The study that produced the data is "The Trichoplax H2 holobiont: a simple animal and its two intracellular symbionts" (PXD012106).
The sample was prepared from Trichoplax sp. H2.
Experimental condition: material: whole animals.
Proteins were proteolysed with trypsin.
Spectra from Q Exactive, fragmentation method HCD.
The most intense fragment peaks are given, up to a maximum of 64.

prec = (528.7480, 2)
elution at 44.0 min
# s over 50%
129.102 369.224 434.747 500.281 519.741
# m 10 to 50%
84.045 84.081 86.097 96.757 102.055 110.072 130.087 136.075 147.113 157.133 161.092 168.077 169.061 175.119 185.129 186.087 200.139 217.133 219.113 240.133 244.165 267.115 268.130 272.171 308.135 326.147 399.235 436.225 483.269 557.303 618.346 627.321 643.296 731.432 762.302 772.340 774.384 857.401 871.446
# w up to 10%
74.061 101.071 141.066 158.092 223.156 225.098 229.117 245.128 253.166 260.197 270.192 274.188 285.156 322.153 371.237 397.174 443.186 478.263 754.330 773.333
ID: QGVEC(cam)NPPR
How sure: confident, 99%
PTMs: carbamidomethylation on C5
Precursor mass error: -0.4 ppm
Matched intensity: 28%
Bonds covered: 7 of 8
Observed mass: 1055.481 Da
Peaks accounted for: 84.045 [imm. E-H2O], 101.071 [a1], 102.055 [imm. E], 158.092 [a2], 168.077 [b2-H2O], 169.061 [b2-NH3], 175.119 [y1], 186.087 [b2], 268.130 [b3-NH3], 272.171 [y2], 285.156 [b3], 322.153 [y5 2+], 369.224 [y3], 397.174 [b4-NH3], 483.269 [y4], 519.741 [prec-H2O 2+], 643.296 [y5], 754.330 [y6-H2O], 772.340 [y6]